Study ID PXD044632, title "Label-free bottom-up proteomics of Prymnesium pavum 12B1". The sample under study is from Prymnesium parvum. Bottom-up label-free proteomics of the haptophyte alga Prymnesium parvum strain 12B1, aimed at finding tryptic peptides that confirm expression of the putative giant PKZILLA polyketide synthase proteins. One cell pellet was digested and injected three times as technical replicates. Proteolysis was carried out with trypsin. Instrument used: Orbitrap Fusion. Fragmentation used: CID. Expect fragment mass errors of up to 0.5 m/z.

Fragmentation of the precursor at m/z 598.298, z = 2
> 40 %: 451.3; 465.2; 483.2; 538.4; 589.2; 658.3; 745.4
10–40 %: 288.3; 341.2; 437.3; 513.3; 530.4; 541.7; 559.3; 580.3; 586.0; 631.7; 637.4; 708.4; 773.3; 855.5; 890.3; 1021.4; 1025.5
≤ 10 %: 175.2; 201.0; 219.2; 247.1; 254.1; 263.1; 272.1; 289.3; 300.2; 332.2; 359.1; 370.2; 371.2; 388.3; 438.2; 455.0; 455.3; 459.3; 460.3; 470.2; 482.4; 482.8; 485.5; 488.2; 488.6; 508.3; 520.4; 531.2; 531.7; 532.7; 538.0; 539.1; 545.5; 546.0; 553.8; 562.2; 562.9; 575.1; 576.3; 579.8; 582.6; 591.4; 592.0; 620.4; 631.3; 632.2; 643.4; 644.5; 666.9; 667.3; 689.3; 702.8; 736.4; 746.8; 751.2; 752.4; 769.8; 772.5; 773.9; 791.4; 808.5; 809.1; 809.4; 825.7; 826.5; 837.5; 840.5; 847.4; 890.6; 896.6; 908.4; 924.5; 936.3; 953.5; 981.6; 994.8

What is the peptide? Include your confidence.
[Acetyl]-ATGSEAVSYIR (almost certain)

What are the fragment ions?
175.2 [y1+] | 254.1 [b3-H2O+] | 272.1 [b3+] | 288.3 [y2+] | 341.2 [b4-H2O+] | 359.1 [b4+] | 451.3 [y3+] | 470.2 [b5-H2O+] | 488.2 [b5+] | 538.4 [y4+] | 541.7 [y10++] | 559.3 [b6+] | 589.2 [precursor-H2O++] | 637.4 [y5+] | 658.3 [b7+] | 708.4 [y6+] | 745.4 [b8+] | 837.5 [y7+] | 908.4 [b9+] | 924.5 [y8+] | 981.6 [y9+] | 1021.4 [b10+]

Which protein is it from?
poly(A)-specific ribonuclease (AB1Y20_021264, A0AB34JL14), residues 2 to 12.

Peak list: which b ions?
b3, b4, b5, b6, b7, b8, b9 and b10.

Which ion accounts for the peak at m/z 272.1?
The signal at m/z 272.1 is annotated b3+: the first 3 residues (ATG), charge 1+.